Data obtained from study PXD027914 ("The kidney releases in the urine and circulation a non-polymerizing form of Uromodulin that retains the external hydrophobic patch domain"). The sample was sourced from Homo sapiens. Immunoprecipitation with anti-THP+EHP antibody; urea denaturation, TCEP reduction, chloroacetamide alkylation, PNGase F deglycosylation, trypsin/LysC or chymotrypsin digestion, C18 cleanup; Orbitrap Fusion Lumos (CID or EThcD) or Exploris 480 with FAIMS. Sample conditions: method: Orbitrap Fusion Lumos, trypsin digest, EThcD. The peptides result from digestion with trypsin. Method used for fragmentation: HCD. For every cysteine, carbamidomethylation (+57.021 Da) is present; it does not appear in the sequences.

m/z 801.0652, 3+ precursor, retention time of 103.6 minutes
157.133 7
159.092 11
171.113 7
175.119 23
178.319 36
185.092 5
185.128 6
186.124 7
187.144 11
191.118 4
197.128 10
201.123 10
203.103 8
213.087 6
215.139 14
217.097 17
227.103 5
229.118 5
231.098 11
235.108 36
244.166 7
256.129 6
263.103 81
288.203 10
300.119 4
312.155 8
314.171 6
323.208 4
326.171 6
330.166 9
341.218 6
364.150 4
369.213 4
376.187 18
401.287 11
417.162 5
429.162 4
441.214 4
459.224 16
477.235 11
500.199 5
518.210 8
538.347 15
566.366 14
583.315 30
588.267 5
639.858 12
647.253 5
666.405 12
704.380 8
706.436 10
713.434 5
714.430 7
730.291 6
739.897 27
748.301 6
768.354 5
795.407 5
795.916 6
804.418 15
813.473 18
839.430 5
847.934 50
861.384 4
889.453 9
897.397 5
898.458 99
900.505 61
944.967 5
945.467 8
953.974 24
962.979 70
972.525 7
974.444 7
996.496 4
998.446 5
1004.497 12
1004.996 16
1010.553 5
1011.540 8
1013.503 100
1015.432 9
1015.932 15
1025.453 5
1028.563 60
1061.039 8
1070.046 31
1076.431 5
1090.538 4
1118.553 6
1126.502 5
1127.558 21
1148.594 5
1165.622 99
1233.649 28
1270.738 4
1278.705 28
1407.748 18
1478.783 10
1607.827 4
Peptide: FN[+0.9840]LTETSEAEIHQSFQHLLR [almost certain, 99%]
Calculated monoisotopic mass: 2400.1710 Da
Mass error: +1.2 ppm
Cleavages seen: 19 of 19
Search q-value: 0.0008
Source protein: Alpha-1-antichymotrypsin (SERPINA3, P01011)
Protein positions: 105-124
Organism: Homo sapiens
Residues the ladder does not order: none
Annotated peaks: {"175.119": "y1", "187.144": "internal LT-28", "197.128": "internal LT-18", "201.123": "internal N[+0.9840]L-28", "203.103": "internal TE-28", "213.087": "internal TE-18", "215.139": "internal LT", "229.118": "internal N[+0.9840]L", "231.098": "internal TE", "235.108": "a2", "263.103": "b2", "288.203": "y2", "312.155": "internal N[+0.9840]LT-18", "314.171": "internal AEI", "330.166": "internal N[+0.9840]LT", "376.187": "b3", "401.287": "y3", "417.162": "internal SEAE", "459.224": "b4-18", "477.235": "b4", "538.347": "y4", "583.315": "y9^2+", "588.267": "b5-18", "639.858": "y10^2+", "666.405": "y5", "704.380": "y11^2+", "739.897": "y12^2+", "795.407": "y13-18^2+", "795.916": "y13-18^2+ M+1", "804.418": "y13^2+", "813.473": "y6", "847.934": "y14^2+", "889.453": "y15-18^2+", "898.458": "y15^2+", "900.505": "y7", "953.974": "y16-18^2+", "962.979": "y16^2+", "1004.497": "y17-18^2+", "1004.996": "y17-17^2+", "1010.553": "y8-18", "1011.540": "y8-17", "1013.503": "y17^2+", "1028.563": "y8", "1061.039": "y18-18^2+", "1070.046": "y18^2+", "1118.553": "y19-18^2+", "1127.558": "y19^2+", "1148.594": "y9-17", "1165.622": "y9", "1278.705": "y10", "1407.748": "y11", "1478.783": "y12", "1607.827": "y13"}